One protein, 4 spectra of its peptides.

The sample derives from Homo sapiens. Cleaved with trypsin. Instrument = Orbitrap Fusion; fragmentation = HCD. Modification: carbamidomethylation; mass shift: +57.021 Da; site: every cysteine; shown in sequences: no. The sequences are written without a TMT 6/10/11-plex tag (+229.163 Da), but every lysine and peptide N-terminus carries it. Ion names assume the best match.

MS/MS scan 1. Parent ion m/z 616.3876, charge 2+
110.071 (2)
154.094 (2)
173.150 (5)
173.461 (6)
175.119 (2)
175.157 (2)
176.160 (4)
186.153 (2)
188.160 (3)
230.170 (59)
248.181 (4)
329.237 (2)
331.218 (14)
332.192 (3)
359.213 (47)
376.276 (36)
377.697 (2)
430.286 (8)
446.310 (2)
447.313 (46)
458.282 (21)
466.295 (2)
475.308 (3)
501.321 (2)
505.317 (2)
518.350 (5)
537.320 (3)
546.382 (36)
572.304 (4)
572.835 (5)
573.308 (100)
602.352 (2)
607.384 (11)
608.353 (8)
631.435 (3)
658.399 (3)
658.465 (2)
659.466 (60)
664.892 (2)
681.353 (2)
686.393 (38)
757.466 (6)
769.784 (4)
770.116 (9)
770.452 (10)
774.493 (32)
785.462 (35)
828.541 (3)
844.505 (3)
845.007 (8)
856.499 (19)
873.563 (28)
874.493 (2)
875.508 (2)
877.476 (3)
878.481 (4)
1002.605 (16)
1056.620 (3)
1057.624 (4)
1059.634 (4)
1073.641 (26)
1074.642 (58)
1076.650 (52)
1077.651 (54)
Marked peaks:
376.276	y1
447.313	y2
546.382	y3
659.466	y4
774.493	y5
873.563	y6
359.213	b1
458.282	b2
573.308	b3
686.393	b4
785.462	b5
856.499	b6
757.466	y5-17
331.218	a1
430.286	a2
658.399	a4
607.384	prec-18(2+)
230.170	intact tag
Match: EVDIVAK (prob. 99%)

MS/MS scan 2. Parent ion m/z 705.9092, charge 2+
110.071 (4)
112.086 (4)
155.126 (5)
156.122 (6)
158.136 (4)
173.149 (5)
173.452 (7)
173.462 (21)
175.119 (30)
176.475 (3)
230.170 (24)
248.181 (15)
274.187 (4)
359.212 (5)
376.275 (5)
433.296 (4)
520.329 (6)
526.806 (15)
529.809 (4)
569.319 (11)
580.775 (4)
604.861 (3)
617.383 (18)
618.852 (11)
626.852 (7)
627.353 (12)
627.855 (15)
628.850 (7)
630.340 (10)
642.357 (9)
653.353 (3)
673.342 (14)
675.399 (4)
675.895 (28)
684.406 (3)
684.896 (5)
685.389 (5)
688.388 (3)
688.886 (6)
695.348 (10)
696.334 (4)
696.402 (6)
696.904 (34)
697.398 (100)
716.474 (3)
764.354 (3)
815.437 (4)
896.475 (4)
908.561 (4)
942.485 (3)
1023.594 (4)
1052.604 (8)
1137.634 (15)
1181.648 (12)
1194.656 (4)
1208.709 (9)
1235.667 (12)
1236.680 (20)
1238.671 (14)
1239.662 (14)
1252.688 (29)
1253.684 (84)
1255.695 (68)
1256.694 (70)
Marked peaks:
175.119	y1
274.187	y2
695.348	y6
1052.604	y7
526.806	y7(2+)
359.212	b1
716.474	b2
1023.594	b5
1137.634	b6
569.319	b6(2+)
618.852	b7(2+)
696.904	prec-18(2+)
697.398	prec-17(2+)
112.086	imm R-17
230.170	intact tag
Match: EKGYSNVR (prob. 95%)

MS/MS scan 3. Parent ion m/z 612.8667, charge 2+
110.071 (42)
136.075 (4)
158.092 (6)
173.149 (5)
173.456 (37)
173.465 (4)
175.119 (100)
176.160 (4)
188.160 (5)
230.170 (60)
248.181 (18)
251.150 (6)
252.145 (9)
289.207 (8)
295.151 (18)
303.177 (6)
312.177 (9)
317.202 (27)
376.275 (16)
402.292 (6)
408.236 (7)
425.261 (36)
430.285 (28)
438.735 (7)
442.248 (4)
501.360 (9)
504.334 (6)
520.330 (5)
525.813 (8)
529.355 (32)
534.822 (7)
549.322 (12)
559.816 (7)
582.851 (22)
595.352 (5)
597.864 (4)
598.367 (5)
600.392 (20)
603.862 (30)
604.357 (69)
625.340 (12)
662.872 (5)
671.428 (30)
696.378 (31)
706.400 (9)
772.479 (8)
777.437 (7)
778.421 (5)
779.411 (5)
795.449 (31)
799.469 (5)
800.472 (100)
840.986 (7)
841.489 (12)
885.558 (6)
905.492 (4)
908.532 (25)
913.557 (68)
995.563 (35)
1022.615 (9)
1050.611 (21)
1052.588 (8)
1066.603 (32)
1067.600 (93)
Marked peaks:
175.119	y1
312.177	y2
425.261	y3
625.340	y5
696.378	y6
795.449	y7
908.532	y8
317.202	b1
430.285	b2
529.355	b3
600.392	b4
671.428	b5
800.472	b6
913.557	b7
1050.611	b8
525.813	b8(2+)
158.092	y1-17
295.151	y2-17
408.236	y3-17
777.437	y7-18
778.421	y7-17
289.207	a1
402.292	a2
501.360	a3
772.479	a6
885.558	a7
1022.615	a8
603.862	prec-18(2+)
604.357	prec-17(2+)
251.150	internal LH
110.071	imm H
230.170	intact tag
Match: SLVAAELHR (prob. 99%)

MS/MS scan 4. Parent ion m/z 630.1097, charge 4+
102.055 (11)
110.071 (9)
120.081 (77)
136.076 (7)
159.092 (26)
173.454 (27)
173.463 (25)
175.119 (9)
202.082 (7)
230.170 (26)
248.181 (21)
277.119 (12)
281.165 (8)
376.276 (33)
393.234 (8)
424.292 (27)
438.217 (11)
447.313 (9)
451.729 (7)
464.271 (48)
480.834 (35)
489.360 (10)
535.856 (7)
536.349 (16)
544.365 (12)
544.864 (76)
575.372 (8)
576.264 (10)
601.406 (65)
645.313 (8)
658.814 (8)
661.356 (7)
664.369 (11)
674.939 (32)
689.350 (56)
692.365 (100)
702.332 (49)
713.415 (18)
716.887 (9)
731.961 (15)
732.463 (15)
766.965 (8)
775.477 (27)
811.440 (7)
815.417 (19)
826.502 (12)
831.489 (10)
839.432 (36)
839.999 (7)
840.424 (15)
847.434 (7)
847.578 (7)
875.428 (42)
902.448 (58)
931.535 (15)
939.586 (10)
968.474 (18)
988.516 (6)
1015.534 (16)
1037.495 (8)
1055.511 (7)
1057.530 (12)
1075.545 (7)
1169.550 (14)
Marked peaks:
376.276	y1
847.578	y3
424.292	y3(2+)
480.834	y4(2+)
544.864	y5(2+)
601.406	y6(2+)
674.939	y7(2+)
731.961	y8(2+)
775.477	y9(2+)
839.999	y10(2+)
393.234	b1
464.271	b2
692.365	b4
839.432	b5
968.474	b6
1055.511	b7
1169.550	b8
536.349	y5-17(2+)
766.965	y9-17(2+)
831.489	y10-17(2+)
1037.495	b7-18
664.369	a4
811.440	a5
202.082	internal SN
277.119	internal FE
102.055	imm E
120.081	imm F
136.076	imm Y
230.170	intact tag
732.463	y8(2+) M+1
Match: YAPMFESNFIQINKK (prob. 99%)

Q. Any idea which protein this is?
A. Golgi-associated RAB2 interactor protein 3 (GARIN3, Q8TC56).

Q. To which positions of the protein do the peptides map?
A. YAPMFESNFIQINKK (43-57), SLVAAELHR (200-208), EKGYSNVR (482-489), EVDIVAK (557-563).

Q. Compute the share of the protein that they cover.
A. They cover 39 of 605 residues (6%).